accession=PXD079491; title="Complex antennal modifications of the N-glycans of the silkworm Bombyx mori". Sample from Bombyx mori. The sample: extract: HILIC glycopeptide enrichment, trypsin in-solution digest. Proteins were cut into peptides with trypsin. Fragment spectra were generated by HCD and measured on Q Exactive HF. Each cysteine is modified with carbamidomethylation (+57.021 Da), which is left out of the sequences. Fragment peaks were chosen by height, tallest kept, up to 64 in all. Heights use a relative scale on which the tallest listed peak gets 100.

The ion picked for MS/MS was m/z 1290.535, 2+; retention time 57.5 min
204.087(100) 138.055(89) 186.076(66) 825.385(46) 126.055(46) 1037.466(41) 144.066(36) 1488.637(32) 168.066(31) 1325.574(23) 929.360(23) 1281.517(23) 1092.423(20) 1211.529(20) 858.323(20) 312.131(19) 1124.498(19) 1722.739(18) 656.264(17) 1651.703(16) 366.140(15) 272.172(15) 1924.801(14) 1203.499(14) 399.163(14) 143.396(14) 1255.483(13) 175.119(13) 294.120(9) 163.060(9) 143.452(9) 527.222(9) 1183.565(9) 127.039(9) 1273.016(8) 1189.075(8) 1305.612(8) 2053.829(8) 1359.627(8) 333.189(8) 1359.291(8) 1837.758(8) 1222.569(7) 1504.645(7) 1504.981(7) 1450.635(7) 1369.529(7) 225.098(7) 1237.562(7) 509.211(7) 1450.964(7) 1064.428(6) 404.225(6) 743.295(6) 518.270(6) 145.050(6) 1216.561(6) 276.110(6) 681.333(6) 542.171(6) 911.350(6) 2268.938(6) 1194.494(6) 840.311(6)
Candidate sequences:
1. SSHSQESDAYYNSSPDGSYNAGTR, probability 0.99
PTMs: none; Matched intensity: 49%; Cleavages seen: 19 of 23; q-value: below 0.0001
Interpreted peaks:
y1	175.119
y3	333.189
y4	404.225
y5	518.270
y6	681.333
y8	825.385
y10	1037.466
y11	1124.498
y12	1211.529
y13	1325.574
y14	1488.637
y15	1651.703
y16	1722.739
y17	1837.758
y18	1924.801
y19	2053.829
y21	2268.938
y22^2+	1203.499
b3	312.131
b4	399.163
b5	527.222
b6	656.264
b7	743.295
b8	858.323
b9	929.360
b10	1092.423
b11	1255.483
b12	1369.529
y12-17	1194.494
b3-18	294.120
b5-18	509.211
b8-18	840.311
b9-18	911.350
a10	1064.428
precursor-18^2+	1281.517
internal SH	225.098